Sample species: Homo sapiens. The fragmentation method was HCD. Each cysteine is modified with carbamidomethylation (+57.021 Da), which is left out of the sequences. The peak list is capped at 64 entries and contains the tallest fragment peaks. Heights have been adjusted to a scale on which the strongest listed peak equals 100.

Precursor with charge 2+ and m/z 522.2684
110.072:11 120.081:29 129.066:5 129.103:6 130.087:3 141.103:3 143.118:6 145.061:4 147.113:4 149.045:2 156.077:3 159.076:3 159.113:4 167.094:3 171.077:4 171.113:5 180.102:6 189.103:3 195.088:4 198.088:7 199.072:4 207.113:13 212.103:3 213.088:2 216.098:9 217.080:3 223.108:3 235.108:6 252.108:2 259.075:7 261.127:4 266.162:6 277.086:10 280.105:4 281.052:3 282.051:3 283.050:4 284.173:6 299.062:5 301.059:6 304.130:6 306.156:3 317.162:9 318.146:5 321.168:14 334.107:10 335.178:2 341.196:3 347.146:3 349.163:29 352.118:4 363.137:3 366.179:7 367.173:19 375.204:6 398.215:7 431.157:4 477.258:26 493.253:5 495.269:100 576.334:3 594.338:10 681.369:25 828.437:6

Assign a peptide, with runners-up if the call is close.
AGSFSVPGGHK 0.99

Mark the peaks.
H immonium at 110.07, F immonium at 120.08, b2 at 129.07, y1-H2O at 129.10, y1-NH3 at 130.09, internal GS at 145.06, y1 at 147.11, internal GH-CO at 167.09, internal GH at 195.09, b3-H2O at 198.09, internal SF-CO at 207.11, internal PGG at 212.10, b3 at 216.10, internal SF at 235.11, internal GGH at 252.11, y2-H2O at 266.16, y2 at 284.17, y3 at 341.20, internal PGGH at 349.16, y4 at 398.22, y5 at 495.27, y6 at 594.34, y7 at 681.37, y8 at 828.44

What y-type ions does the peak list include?
y1, y2, y3, y4, y5, y6, y7 and y8.

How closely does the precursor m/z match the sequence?
The m/z calculates to 522.2671, so the error is +2.5 ppm.

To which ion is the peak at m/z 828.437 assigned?
Identity of m/z 828.437: y8 - the last 8 residues (FSVPGGHK), charge 1+.

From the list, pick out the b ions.
b2 and b3.